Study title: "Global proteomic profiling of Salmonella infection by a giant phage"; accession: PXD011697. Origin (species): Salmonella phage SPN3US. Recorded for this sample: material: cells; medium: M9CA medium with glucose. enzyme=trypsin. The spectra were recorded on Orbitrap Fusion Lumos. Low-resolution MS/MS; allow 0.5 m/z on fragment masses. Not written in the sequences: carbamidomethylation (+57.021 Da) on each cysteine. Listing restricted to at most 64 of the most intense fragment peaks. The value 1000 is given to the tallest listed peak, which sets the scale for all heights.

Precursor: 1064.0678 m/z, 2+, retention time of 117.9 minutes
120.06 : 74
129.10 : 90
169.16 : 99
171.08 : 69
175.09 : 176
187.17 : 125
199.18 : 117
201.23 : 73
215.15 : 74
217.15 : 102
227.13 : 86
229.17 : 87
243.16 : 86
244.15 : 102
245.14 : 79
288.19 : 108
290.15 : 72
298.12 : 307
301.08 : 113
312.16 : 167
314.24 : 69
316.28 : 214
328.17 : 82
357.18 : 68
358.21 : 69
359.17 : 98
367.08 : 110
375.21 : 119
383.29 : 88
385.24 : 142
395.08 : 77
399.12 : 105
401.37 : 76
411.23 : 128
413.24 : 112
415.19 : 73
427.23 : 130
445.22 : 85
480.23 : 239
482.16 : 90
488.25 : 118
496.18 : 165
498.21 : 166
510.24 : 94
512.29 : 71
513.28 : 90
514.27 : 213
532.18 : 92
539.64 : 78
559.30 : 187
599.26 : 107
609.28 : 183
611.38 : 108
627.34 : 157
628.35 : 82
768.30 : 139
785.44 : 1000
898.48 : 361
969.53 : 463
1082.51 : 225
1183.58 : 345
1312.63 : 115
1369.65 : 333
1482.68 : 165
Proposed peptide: ESVESILGETLALPEALAER
Match probability: 0.99
Calculated mass: 2126.1107 Da; Intensity explained: 56%; Observed mass: 2126.121 Da
Annotation: y(1) 175.09; b(2)-H2O 199.18; b(2) 217.15; a(3) 288.19; b(3)-H2O 298.12; y(3)-H2O 357.18; y(3)-NH3 358.21; y(3) 375.21; b(4)-H2O 427.23; b(4) 445.22; y(4) 488.25; b(5)-H2O 514.27; b(5) 532.18; y(5) 559.30; b(6)-H2O 627.34; b(6)-H2O M+1 628.35; y(7)-NH3 768.30; y(7) 785.44; y(8) 898.48; y(9) 969.53; y(10) 1082.51; y(11) 1183.58; y(12) 1312.63; y(13) 1369.65; y(14) 1482.68